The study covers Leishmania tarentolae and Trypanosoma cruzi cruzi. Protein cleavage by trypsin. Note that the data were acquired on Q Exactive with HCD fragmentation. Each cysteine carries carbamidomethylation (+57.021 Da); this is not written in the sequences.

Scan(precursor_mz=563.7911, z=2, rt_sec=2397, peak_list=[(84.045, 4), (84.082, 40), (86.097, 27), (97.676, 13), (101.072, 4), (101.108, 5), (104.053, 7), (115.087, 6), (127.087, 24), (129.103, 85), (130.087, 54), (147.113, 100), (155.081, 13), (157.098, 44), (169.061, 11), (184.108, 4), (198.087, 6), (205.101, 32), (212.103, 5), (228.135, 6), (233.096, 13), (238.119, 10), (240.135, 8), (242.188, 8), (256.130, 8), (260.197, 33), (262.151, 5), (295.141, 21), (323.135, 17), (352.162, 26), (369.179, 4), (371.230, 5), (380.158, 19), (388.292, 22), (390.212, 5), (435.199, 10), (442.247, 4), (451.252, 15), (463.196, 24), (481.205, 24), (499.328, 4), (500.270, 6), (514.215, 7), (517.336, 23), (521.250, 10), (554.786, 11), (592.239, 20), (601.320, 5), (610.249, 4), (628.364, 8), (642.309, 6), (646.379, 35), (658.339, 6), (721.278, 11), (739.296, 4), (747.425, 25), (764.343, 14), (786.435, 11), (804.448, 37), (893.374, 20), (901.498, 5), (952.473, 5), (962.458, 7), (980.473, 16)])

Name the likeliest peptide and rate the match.
1. [Gln->pyro-Glu]-QGGPGTEEKLK: confident

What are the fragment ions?
84.045: a1; 84.082: imm. K-17; 86.097: imm. L/I; 101.072: imm. Q; 101.108: imm. K; 127.087: int. GP-28; 129.103: y1-18; 130.087: y1-17; 147.113: y1; 155.081: int. GP; 169.061: b2; 198.087: a3; 212.103: int. GGP; 238.119: int. PGT-18; 242.188: y2-18; 256.130: int. PGT; 260.197: y2; 295.141: a4; 323.135: b4; 352.162: a5; 371.230: int. EKL; 380.158: b5; 388.292: y3; 442.247: y8-18^2; 451.252: y8^2; 463.196: b6-18; 481.205: b6; 499.328: y4-18; 500.270: int. EEKL; 514.215: int. PGTEE; 517.336: y4; 554.786: prec-18^2; 592.239: b7-18; 610.249: b7; 628.364: y5-18; 642.309: int. PGTEEK; 646.379: y5; 721.278: b8-18; 739.296: b8; 747.425: y6; 786.435: y7-18; 804.448: y7; 901.498: y8; 952.473: a10; 962.458: b10-18; 980.473: b10
Further peaks fit a co-eluting peptide: TMENEMQSR (2+, m/z 563.24): 233.096: b2; 262.151: y2; 390.212: y3; 521.250: y4; 764.343: y6; 893.374: y7